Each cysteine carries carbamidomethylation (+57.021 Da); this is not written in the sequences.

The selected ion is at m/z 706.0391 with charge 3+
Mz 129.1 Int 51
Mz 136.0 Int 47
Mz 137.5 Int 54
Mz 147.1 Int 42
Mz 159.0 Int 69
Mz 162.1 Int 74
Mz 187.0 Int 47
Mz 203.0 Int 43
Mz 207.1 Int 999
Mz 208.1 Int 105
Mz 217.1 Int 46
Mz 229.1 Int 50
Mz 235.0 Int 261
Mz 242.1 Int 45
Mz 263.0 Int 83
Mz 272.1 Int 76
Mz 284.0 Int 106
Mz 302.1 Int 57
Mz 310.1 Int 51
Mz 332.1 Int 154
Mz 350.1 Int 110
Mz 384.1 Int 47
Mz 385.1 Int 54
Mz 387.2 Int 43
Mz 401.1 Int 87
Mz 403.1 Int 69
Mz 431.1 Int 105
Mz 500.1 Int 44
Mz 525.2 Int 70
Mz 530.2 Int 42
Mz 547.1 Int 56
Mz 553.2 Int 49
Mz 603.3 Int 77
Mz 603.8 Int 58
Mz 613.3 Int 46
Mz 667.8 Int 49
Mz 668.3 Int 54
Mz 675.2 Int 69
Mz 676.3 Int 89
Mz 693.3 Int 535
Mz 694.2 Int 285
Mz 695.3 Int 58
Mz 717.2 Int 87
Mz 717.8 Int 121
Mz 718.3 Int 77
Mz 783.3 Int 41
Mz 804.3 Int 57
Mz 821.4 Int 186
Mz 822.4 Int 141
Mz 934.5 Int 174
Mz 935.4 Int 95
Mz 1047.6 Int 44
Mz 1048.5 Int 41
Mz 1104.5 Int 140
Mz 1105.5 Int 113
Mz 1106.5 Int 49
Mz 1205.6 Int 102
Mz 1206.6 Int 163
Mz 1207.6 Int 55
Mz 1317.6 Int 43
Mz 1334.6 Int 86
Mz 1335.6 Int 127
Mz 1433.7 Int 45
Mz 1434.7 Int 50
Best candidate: SFFDSVVETGIIKPATNYK
Confidence: near certain, 98%
Alternatives: n/a
Mass error: +3.1 ppm
From protein: Putative secreted protein (Tery_0706, Q118D4)
Residues: 311-329
Organism: Trichodesmium erythraeum
Residues whose order the peaks leave open: S1-F2, F3-V6, P14-A15, T16-N17
Fragment ions:
Mz 129.1 Int 51 y1-H2O
Mz 136.0 Int 47 Y immonium
Mz 137.5 Int 54 unknown
Mz 147.1 Int 42 y1
Mz 159.0 Int 69 unknown
Mz 162.1 Int 74 unknown
Mz 187.0 Int 47 unknown
Mz 203.0 Int 43 unknown
Mz 207.1 Int 999 a2
Mz 208.1 Int 105 unknown
Mz 217.1 Int 46 b2-H2O
Mz 229.1 Int 50 unknown
Mz 235.0 Int 261 b2
Mz 242.1 Int 45 unknown
Mz 263.0 Int 83 y4^2
Mz 272.1 Int 76 unknown
Mz 284.0 Int 106 unknown
Mz 302.1 Int 57 unknown
Mz 310.1 Int 51 y2
Mz 332.1 Int 154 unknown
Mz 350.1 Int 110 y9^3
Mz 384.1 Int 47 unknown
Mz 385.1 Int 54 unknown
Mz 387.2 Int 43 unknown
Mz 401.1 Int 87 unknown
Mz 403.1 Int 69 unknown
Mz 431.1 Int 105 unknown
Mz 500.1 Int 44 unknown
Mz 525.2 Int 70 y4
Mz 530.2 Int 42 unknown
Mz 547.1 Int 56 unknown
Mz 553.2 Int 49 y10^2
Mz 603.3 Int 77 y11^2
Mz 603.8 Int 58 unknown
Mz 613.3 Int 46 unknown
Mz 667.8 Int 49 unknown
Mz 668.3 Int 54 y12^2
Mz 675.2 Int 69 y6-H2O
Mz 676.3 Int 89 y6-NH3
Mz 693.3 Int 535 y6
Mz 694.2 Int 285 y6 isotope
Mz 695.3 Int 58 unknown
Mz 717.2 Int 87 unknown
Mz 717.8 Int 121 y13^2
Mz 718.3 Int 77 unknown
Mz 783.3 Int 41 unknown
Mz 804.3 Int 57 y7-NH3
Mz 821.4 Int 186 y7
Mz 822.4 Int 141 unknown
Mz 934.5 Int 174 y8
Mz 935.4 Int 95 y8 isotope
Mz 1047.6 Int 44 y9
Mz 1048.5 Int 41 unknown
Mz 1104.5 Int 140 y10
Mz 1105.5 Int 113 y10 isotope
Mz 1106.5 Int 49 unknown
Mz 1205.6 Int 102 y11
Mz 1206.6 Int 163 unknown
Mz 1207.6 Int 55 unknown
Mz 1317.6 Int 43 y12-NH3
Mz 1334.6 Int 86 y12
Mz 1335.6 Int 127 unknown
Mz 1433.7 Int 45 y13
Mz 1434.7 Int 50 y13 isotope

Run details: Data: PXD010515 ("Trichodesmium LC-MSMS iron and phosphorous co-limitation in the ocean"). Organism: Trichodesmium erythraeum IMS101. Conditions of this sample: strain: IMS101. Peptides were generated by digestion with trypsin. Note that the instrument was Orbitrap Fusion. The fragment scans are low resolution (about ±0.5 m/z).